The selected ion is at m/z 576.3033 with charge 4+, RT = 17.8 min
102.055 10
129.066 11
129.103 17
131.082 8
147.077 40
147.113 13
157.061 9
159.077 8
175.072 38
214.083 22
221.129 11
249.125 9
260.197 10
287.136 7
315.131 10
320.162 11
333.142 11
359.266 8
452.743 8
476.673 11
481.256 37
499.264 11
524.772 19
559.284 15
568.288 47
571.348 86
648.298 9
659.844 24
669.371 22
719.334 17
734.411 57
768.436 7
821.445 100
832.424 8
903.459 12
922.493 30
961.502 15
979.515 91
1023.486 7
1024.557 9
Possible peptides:
* RVNELGVSEPVVQADYQKDR (confidence 90%)
PTMs: none | Elemental formula: C98H160N30O34 | Calculated monoisotopic mass: 2301.1713 Da | Mass error: +5.5 ppm | Explained intensity: 13% | Backbone bonds with an ion: 5 of 19 | Taxon: Acididesulfobacillus acetoxydans | Precursor neutral mass: 2301.184 Da | Order not fixed by the main ion series: R1-E4, L5-G6, S8-E9, P10-V12, Q13-R20
Peak labels:
481.256,b_4-H2O+
659.844,y_11++
669.371,b_6+
499.264,b_4+
102.055,E immonium
1023.486,y_8+
768.436,b_7+
Likely also present: SSGTSYPDVLK [z=2] - y_1+ 147.113, b_2+ 175.072, y_2+ 260.197, b_4+ 333.142, y_3+ 359.266, y_5+ 571.348, y_6+ 734.411, y_7+ 821.445, y_8+ 922.493, y_9+ 979.515

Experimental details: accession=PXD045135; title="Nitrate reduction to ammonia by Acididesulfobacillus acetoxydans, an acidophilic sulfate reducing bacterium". Sample organism: Acididesulfobacillus acetoxydans. The sample: strain: DSM 29876; material: cells; medium: anoxic basal medium with glycerol and yeast extract; time: mid-exponential phase; treatment: nitrate as electron acceptor (20 mM nitrate). The protein sample was treated with trypsin for digestion. Measured on Orbitrap Exploris 480 (HCD).